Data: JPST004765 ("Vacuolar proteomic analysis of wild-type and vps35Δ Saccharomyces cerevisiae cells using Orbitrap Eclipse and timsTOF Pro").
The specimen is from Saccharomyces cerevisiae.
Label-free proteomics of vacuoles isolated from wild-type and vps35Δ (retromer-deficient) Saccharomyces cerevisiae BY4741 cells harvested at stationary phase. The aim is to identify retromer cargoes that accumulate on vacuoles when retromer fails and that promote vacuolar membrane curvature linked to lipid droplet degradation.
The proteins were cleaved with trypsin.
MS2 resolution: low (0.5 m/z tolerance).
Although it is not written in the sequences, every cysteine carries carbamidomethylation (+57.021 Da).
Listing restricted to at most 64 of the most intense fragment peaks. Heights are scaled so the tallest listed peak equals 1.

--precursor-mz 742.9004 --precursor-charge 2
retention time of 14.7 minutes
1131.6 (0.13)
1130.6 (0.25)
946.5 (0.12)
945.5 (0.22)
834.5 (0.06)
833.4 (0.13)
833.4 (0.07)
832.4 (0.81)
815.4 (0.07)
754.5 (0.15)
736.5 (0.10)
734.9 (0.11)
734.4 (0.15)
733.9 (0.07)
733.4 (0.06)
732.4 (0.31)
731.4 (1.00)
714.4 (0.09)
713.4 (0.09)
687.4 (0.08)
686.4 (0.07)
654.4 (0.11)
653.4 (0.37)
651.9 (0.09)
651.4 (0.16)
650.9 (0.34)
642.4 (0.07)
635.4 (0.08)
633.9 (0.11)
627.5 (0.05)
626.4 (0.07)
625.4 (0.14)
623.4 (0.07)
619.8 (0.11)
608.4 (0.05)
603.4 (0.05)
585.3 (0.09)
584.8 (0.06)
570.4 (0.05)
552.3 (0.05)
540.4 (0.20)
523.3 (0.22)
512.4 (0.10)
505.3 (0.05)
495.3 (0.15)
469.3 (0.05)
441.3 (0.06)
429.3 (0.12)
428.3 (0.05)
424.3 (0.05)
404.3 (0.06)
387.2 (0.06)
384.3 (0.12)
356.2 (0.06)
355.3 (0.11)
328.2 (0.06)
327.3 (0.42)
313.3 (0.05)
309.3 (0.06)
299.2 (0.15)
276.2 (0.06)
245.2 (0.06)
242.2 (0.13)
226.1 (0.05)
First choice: LAGIGQITPETQEK
P(correct): 99%
Next best: none found
Modified residues: none
Elemental formula: C64H109N17O23
Theoretical neutral mass: 1483.7882 Da
Bond coverage: 10 of 13
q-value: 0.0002
Organism: Saccharomyces cerevisiae
Neutral mass: 1483.786 Da
Termini: one end was not made by the enzyme
Residues the ladder does not order: G5-Q6, P9-E10, E13-K14
Labelled peaks:
  276.2 y2+
  404.3 y3+
  505.3 y4+
  731.4 y6+
  832.4 y7+
  945.5 y8+
  1130.6 y10+
  650.9 y12++
  686.4 y13++
  242.2 b3+
  355.3 b4+
  540.4 b6+
  653.4 b7+
  754.5 b8+
  387.2 y3-NH3+
  713.4 y6-H2O+
  815.4 y7-NH3+
  523.3 b6-NH3+
  635.4 b7-H2O+
  736.5 b8-H2O+
  327.3 a4+
  384.3 a5+
  512.4 a6+
  625.4 a7+
  733.9 precursor-H2O++
  654.4 b7+ iso1
  732.4 y6+ iso1
  833.4 y7+ iso1
  946.5 y8+ iso1
  1131.6 y10+ iso1